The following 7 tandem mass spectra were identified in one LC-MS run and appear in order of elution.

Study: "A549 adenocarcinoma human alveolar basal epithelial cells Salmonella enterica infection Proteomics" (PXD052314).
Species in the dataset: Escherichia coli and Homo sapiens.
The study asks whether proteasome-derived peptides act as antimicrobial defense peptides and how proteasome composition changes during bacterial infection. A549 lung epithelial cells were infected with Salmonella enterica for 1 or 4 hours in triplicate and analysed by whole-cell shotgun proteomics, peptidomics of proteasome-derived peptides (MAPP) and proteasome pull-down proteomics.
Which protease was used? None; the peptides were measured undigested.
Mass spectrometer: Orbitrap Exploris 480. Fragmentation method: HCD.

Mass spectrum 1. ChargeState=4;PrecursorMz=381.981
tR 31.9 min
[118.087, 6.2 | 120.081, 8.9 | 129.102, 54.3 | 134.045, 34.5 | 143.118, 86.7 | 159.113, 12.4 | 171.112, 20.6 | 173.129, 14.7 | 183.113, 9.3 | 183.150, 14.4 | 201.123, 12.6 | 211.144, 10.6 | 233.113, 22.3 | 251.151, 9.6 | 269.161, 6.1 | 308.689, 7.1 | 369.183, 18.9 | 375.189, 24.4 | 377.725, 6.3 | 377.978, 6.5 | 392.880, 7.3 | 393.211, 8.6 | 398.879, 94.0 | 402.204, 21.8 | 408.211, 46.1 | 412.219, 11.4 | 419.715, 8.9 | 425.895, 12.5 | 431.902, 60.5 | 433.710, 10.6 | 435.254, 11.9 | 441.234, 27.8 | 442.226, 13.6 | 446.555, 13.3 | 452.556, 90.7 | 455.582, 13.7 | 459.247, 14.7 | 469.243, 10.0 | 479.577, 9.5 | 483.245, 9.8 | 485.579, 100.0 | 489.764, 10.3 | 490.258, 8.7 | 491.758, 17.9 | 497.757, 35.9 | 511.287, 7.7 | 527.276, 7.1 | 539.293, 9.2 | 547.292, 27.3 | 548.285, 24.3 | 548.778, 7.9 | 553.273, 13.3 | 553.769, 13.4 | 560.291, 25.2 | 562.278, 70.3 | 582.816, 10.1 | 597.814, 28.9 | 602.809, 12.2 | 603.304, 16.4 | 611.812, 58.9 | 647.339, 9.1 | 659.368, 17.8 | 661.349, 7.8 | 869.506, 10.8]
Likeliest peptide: KSVNVKPLVTHRF
Reliability: 0.90
PTMs: none
Elemental formula: C70H117N21O17
Calculated monoisotopic mass: 1523.8936 Da
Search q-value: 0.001
Taxon: Homo sapiens
Fragment assignments:
F immonium: 120.081
p-NH3++++: 377.725
p-NH3++++ isotope: 377.978
b4-NH3: 412.219
y7++: 435.254
y3-H2O: 441.234
y3-NH3: 442.226
y3: 459.247
b5-NH3: 511.287
y4: 560.291
y5: 659.368
y7: 869.506

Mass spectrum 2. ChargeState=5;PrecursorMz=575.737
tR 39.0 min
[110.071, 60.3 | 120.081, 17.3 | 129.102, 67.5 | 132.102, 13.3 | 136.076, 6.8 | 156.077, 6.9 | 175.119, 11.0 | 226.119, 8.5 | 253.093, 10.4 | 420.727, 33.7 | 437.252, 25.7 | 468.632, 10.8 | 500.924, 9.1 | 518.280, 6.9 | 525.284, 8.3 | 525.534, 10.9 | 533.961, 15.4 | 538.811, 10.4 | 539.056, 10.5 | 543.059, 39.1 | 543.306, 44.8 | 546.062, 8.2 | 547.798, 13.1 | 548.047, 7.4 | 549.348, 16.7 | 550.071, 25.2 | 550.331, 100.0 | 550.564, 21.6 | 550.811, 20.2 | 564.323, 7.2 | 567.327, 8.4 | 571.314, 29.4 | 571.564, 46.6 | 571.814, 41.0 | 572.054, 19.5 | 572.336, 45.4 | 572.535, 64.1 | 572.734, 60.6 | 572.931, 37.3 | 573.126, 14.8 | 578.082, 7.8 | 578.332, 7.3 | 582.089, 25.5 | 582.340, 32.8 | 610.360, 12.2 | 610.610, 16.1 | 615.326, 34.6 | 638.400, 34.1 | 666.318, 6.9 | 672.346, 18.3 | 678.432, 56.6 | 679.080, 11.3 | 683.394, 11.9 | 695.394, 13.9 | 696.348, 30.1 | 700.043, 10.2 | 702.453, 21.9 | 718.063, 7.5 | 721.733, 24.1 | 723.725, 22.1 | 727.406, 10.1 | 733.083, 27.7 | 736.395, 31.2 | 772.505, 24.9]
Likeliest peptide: PRRAPFDLFENKKKKNNIKLYVR
Reliability: 0.99
PTMs: none
Elemental formula: C132H216N40O32
Calculated monoisotopic mass: 2873.6504 Da
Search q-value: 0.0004
Fragment assignments:
F immonium: 120.081
Y immonium: 136.076
y1: 175.119
b7++: 420.727
y3: 437.252
y11+++: 468.632
b13+++: 533.961
y13+++: 549.348
y4: 550.331
b9++: 550.811
p-NH3^5: 572.336
p-NH3^5 isotope: 572.535
p-NH3^5 2nd isotope: 572.734
p-NH3^5 3rd isotope: 572.931
b10++: 615.326
y10++: 638.400
b11++: 672.346
y5: 678.432
y16+++: 679.080
b17+++: 695.394
y11++: 702.453
b18+++: 733.083
b12++: 736.395

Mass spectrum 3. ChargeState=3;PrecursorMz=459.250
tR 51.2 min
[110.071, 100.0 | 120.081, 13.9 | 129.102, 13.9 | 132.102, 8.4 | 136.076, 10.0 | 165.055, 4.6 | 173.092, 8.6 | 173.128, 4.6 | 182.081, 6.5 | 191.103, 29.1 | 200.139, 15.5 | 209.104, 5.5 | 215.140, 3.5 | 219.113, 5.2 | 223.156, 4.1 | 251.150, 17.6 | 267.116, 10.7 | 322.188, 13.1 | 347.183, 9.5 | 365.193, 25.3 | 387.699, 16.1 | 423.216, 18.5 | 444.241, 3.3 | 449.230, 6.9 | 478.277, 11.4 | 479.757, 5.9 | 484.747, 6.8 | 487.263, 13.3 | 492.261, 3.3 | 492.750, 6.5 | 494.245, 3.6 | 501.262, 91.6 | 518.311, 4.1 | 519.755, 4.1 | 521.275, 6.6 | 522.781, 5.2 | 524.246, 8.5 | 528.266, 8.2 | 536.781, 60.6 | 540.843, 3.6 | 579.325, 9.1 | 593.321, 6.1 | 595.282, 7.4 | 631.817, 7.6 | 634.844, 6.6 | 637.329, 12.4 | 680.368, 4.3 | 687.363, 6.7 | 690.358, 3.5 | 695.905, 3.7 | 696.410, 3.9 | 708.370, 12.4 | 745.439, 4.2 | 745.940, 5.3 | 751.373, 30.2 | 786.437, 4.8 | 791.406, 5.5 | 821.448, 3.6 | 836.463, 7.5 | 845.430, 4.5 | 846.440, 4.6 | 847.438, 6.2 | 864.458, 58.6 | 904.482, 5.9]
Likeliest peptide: NLHLTGDIHAITA
Reliability: 0.99
PTMs: none
Elemental formula: C60H98N18O19
Calculated monoisotopic mass: 1374.7256 Da
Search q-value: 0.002
Fragment assignments:
H immonium: 110.071
y2-H2O: 173.092
y2: 191.103
a2: 200.139
internal HA: 209.104
internal LT: 215.140
internal LH-CO: 223.156
internal LH: 251.150
internal IHA: 322.188
b3-H2O: 347.183
b3: 365.193
b4: 478.277
b9-H2O++: 492.261
b9-NH3++: 492.750
b9++: 501.262
b10-NH3++: 528.266
b10++: 536.781
b5: 579.325
b11++: 593.321
b12-H2O++: 634.844
b7: 751.373
a8: 836.463
b8-H2O: 846.440
b8-NH3: 847.438
b8: 864.458

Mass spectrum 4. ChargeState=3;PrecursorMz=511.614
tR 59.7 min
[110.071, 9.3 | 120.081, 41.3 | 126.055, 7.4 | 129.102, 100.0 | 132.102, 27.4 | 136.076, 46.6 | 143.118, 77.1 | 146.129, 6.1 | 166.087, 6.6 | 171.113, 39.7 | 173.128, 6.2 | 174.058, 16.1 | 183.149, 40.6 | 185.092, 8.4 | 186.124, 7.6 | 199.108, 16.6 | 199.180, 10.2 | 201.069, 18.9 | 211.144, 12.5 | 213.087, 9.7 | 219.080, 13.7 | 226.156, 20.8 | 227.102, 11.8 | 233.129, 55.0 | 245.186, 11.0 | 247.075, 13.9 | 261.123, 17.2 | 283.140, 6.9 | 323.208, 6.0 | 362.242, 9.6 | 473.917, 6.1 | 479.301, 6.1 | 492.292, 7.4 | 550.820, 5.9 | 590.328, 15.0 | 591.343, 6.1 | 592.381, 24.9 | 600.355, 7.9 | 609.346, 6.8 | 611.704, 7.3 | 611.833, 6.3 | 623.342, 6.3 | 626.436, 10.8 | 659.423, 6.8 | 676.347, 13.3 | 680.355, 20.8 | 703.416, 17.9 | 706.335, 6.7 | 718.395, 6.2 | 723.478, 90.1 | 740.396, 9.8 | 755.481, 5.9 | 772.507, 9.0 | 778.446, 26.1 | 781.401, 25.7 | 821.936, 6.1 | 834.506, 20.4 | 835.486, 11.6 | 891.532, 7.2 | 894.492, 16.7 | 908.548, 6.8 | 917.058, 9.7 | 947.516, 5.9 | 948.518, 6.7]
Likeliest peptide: PELNGKLTGMAFRV
Reliability: 0.90
PTMs: none
Elemental formula: C68H113N19O19S
Calculated monoisotopic mass: 1531.8181 Da
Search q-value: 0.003
Fragment assignments:
F immonium: 120.081
a2: 199.108
b2: 227.102
y4: 492.292
y6: 680.355
y13++: 718.395
y7: 781.401
y8: 894.492

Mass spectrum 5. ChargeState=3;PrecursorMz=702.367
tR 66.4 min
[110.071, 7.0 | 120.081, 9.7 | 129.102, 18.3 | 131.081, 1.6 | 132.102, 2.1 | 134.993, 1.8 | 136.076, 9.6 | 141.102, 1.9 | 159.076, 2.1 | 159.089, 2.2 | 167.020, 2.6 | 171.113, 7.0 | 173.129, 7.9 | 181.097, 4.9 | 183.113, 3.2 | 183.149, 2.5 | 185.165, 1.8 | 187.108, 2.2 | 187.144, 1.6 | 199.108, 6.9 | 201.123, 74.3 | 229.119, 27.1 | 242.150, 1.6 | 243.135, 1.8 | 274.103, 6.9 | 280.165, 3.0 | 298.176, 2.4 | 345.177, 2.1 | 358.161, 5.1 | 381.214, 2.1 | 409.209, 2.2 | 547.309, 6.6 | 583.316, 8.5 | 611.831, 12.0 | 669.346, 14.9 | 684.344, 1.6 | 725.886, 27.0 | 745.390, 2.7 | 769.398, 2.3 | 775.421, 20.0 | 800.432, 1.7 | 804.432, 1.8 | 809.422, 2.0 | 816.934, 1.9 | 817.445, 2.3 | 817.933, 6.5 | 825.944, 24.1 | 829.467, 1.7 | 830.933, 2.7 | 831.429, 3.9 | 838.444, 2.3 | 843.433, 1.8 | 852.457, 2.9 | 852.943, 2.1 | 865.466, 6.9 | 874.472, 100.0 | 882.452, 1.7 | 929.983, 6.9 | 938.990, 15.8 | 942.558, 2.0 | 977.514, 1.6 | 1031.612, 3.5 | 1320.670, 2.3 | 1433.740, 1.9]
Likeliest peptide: DLEPTVIDEVRTGTYRQL
Reliability: 0.99
PTMs: none
Elemental formula: C91H149N25O32
Calculated monoisotopic mass: 2104.0800 Da
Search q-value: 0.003
Fragment assignments:
internal TG-CO: 131.081
y1: 132.102
Y immonium: 136.076
internal TG: 159.076
internal PT-CO: 171.113
internal PT-H2O: 181.097
internal PT: 199.108
a2: 201.123
b2: 229.119
y2-H2O: 242.150
y2-NH3: 243.135
internal PTV-H2O: 280.165
internal PTV: 298.176
b3: 358.161
y9++: 547.309
y15+++: 583.316
y10++: 611.831
y11++: 669.346
y12++: 725.886
y13++: 775.421
y14-H2O++: 816.934
y14++: 825.944
y7: 838.444
y15-H2O++: 865.466
y15++: 874.472
y16-H2O++: 929.983
y16++: 938.990
y8-NH3: 977.514
y12-NH3: 1433.740

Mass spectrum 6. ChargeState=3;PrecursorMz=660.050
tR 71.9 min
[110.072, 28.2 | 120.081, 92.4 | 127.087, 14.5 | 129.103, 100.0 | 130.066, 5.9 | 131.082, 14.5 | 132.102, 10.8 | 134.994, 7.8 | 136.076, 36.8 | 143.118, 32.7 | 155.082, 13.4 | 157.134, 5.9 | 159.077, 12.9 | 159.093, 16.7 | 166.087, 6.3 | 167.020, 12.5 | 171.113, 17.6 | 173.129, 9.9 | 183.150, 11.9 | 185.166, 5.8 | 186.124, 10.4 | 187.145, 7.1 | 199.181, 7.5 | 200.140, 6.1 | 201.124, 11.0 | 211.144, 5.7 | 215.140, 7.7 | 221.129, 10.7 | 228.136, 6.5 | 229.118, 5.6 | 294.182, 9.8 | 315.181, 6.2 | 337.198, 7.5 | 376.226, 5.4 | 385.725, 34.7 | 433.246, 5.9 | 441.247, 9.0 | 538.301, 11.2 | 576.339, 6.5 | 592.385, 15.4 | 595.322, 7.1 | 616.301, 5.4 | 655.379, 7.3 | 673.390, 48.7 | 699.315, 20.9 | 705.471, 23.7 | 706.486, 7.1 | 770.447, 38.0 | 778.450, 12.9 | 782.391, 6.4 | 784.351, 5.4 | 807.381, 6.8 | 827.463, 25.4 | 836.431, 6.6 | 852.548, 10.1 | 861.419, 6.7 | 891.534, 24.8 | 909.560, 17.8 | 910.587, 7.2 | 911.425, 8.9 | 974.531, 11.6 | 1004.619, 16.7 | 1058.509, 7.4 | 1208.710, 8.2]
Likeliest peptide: GIEPPKGVLLFGPPGTGKTL
Reliability: 0.90
PTMs: none
Elemental formula: C93H152N22O25
Calculated monoisotopic mass: 1977.1299 Da
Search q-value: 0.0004
Taxon: Homo sapiens
Fragment assignments:
F immonium: 120.081
internal GP-CO: 127.087
internal GT-CO: 131.082
y1: 132.102
a2: 143.118
internal GP: 155.082
internal GT: 159.077
b2: 171.113
internal KG: 186.124
y4-NH3++: 201.124
y2-H2O: 215.140
y7++: 337.198
y8++: 385.725
internal PGTGK: 441.247
internal PPGTGK: 538.301
y6: 576.339
internal PPKGVL: 592.385
y7-H2O: 655.379
y7: 673.390
y8: 770.447
b8: 778.450
y9: 827.463
b9: 891.534
y10: 974.531
b10: 1004.619
b12: 1208.710

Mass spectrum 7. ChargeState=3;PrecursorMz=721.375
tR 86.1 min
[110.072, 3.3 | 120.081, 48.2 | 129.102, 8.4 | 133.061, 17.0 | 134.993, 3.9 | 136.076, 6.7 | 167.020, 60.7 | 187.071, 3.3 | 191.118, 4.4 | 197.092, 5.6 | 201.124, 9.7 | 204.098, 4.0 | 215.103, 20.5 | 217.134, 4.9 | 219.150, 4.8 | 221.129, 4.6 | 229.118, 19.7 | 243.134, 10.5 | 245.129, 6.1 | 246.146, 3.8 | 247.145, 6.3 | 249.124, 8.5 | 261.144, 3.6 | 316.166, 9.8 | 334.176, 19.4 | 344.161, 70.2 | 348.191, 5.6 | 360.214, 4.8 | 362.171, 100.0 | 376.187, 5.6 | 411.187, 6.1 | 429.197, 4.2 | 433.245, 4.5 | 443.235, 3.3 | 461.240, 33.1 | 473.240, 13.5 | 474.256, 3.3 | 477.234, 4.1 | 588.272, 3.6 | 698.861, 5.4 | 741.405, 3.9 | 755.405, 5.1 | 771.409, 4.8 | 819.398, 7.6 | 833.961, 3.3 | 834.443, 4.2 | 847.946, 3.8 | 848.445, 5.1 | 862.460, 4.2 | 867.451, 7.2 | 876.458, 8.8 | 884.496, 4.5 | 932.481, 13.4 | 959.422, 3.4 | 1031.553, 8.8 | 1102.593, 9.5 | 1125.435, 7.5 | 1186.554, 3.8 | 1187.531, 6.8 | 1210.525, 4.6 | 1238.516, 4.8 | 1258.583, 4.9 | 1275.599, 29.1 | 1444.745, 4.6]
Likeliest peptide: AFNSGKVDIVAINDPFIDLN
Reliability: 0.90
PTMs: none
Elemental formula: C98H152N24O31
Calculated monoisotopic mass: 2161.1055 Da
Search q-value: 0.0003
Taxon: Homo sapiens
Fragment assignments:
F immonium: 120.081
y1: 133.061
a2: 191.118
y2-NH3: 229.118
y2: 246.146
internal FID: 376.187
internal DPFI: 473.240
y4: 474.256
b6-NH3: 588.272
b15++: 771.409
b8: 819.398
b9: 932.481
b10: 1031.553
b11: 1102.593
b14: 1444.745